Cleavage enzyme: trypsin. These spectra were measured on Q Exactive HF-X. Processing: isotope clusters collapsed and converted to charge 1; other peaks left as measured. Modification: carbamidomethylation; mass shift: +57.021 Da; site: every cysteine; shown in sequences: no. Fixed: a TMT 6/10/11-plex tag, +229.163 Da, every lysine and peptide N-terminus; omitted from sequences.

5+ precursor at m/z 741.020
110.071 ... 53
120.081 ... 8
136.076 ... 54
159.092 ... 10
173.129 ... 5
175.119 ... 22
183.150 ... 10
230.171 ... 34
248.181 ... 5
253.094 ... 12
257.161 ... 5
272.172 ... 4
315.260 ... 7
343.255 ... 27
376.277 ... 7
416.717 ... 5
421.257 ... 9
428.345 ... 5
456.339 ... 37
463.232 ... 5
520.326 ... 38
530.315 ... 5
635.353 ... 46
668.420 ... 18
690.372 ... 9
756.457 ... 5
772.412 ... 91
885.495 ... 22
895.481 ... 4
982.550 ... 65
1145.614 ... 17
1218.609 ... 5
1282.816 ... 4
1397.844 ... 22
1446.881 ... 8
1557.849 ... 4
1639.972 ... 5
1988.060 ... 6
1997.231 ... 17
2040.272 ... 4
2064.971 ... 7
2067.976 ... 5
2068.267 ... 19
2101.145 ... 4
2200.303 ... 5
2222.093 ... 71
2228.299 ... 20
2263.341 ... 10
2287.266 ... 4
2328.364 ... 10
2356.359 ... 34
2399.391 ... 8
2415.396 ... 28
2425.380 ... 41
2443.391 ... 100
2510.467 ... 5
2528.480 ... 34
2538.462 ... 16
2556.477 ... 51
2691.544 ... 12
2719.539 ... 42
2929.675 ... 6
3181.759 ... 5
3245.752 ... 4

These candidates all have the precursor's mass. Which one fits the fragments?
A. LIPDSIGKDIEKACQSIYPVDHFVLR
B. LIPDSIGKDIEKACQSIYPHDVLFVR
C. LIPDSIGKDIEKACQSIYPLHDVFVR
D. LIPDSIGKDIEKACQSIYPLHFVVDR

C fits best.

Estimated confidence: high
Peak annotations:
175.119	y1
421.257	y3
520.326	y4
635.353	y5
772.412	y6
885.495	y7
982.550	y8
1145.614	y9
3245.752	y24
343.255	b1
456.339	b2
668.420	b4
1282.816	b8
1397.844	b9
1639.972	b11
1997.231	b12
2068.267	b13
2228.299	b14
2356.359	b15
2443.391	b16
2556.477	b17
2719.539	b18
2929.675	b20
3181.759	b22
257.161	y2-NH3
2425.380	b16-H2O
2538.462	b17-H2O
315.260	a1
428.345	a2
2040.272	a13
2200.303	a14
2328.364	a15
2415.396	a16
2528.480	a17
2691.544	a18
253.094	internal HD
463.232	internal PLHD
530.315	internal GKD
110.071	H immonium
120.081	F immonium
136.076	Y immonium
230.171	whole tag